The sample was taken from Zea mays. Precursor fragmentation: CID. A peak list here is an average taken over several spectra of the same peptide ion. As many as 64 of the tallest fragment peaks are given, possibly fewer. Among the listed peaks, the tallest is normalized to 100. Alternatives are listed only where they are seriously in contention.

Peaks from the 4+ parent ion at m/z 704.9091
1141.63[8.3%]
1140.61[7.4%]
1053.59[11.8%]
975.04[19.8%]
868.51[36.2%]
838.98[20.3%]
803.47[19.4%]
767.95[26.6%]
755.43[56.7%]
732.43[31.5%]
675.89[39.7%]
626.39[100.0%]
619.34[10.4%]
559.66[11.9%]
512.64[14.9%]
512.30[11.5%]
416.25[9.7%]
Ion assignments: 416.25 is y3 +LQR, 626.39 is y5 +PL, 755.43 is y6 +E, 868.51 is y7 +L, 1053.59 is y9 +GQ, 1140.61 is y10 +S, 619.34 is b12 2+, 675.89 is b13 2+ +L, 732.43 is b14 2+ +I, 767.95 is b15 2+ +A, 512.30 is b15 3+, 803.47 is b16 2+ +A, 838.98 is b17 2+ +A, 559.66 is b17 3+, 975.04 is b20 2+ +SGQ, 512.64 is b15 3+ isotope, 1141.63 is y10 isotope
Assignment: SRPGKPSPLFLGLIAAASGQLEPLLQR
Posterior probability: 0.90
Modifications: none
Backbone bonds with an ion: 11 of 26
Order taken from the database: S1-G12, G19-Q20, P23-L24, L25-R27